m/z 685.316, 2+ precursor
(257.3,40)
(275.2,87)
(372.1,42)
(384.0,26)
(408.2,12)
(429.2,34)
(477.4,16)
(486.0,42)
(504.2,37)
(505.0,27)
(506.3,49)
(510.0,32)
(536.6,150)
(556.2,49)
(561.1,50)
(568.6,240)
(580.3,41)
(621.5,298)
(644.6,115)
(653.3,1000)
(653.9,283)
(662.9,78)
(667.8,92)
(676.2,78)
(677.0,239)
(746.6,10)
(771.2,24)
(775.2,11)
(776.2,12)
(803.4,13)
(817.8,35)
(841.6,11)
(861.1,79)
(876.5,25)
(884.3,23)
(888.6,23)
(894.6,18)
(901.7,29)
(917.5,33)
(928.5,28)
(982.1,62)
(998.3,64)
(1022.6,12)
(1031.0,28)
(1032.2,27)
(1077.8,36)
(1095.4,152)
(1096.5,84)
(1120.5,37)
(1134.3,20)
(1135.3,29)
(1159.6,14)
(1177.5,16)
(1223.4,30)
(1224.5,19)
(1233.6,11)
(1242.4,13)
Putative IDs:
  SFHNLM(ox)M(ox)SDKK | near certain, 99%
Formula: C57H92N16O19S2 | Explained intensity: 21% | Bonds covered: 6 of 10 | Source protein: Inositol 1,4,5-trisphosphate-gated calcium channel ITPR3 (ITPR3, Q14573) | Protein positions: 1771-1781 | Species: Homo sapiens | Order not shown by the fragments: S1-F2, M6-D9
Peak labels: 275.2 y2, 771.2 y6, 884.3 y7, 998.3 y8, 1135.3 y9, 568.6 y9^2, 486.0 b4, 1095.4 b9, 1223.4 b10, 676.2 prec-H2O^2, 1096.5 b9 M+1, 1224.5 b10 M+1

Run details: The sample originates from Homo sapiens. Conditions of this sample: strain: MCF-7; material: cells; extract: immunoprecipitate, in-gel trypsin digest. The proteins were cleaved with trypsin. Fragments were measured at unit resolution, so match them within 0.5 m/z.